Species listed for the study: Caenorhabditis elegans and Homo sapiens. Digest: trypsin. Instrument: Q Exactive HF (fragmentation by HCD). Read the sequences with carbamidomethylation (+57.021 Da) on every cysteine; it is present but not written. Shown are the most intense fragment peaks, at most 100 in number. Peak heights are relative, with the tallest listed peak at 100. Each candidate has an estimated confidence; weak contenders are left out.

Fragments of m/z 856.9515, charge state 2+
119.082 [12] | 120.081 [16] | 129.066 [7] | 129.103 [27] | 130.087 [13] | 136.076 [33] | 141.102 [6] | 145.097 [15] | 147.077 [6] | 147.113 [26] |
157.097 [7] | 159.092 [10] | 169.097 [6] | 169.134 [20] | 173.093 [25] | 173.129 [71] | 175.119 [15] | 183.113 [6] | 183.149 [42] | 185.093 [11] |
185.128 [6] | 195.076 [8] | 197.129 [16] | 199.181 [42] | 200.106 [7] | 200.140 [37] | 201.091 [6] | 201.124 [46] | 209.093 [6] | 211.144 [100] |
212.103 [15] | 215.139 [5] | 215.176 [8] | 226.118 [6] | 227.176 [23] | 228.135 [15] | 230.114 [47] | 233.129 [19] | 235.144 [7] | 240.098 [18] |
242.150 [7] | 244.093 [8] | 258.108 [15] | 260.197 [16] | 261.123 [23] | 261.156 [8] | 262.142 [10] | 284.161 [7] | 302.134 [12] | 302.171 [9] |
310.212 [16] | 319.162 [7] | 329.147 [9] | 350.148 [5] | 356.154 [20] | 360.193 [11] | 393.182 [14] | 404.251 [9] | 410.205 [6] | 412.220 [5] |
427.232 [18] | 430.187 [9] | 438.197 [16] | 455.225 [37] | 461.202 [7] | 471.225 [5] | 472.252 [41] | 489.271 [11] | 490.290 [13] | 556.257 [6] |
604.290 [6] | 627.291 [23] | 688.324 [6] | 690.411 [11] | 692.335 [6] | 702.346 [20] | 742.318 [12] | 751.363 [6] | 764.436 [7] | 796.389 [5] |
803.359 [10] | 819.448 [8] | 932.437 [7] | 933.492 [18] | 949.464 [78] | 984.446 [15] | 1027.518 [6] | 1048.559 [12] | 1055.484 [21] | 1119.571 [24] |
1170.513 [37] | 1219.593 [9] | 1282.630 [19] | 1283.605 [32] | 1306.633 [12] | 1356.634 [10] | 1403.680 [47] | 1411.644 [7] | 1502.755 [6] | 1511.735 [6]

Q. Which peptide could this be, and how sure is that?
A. LPVPSGNVPTFDNLDK
Chance of being right: 99%

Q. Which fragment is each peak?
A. 147.113 = y1+, 262.142 = y2+, 489.271 = y4+, 604.290 = y5+, 751.363 = y6+, 949.464 = y8+, 1219.593 = y11+, 1306.633 = y12+, 1403.680 = y13+, 702.346 = y13++, 1502.755 = y14+, 211.144 = b2+, 310.212 = b3+, 764.436 = b8+, 129.103 = y1-H2O+, 130.087 = y1-NH3+, 932.437 = y8-NH3+, 183.149 = a2+, 284.161 = int VPS, 412.220 = int NVPT, 455.225 = int PSGNV, 461.202 = int PTFD, 120.081 = F immonium
Probably co-isolated: TAEQLDAELDAYMSR [z=2] - 173.093 = b2+, 175.119 = y1+, 302.134 = b3+, 556.257 = y4+, 627.291 = y5+, 742.318 = y6+, 984.446 = y8+, 1055.484 = y9+, 1170.513 = y10+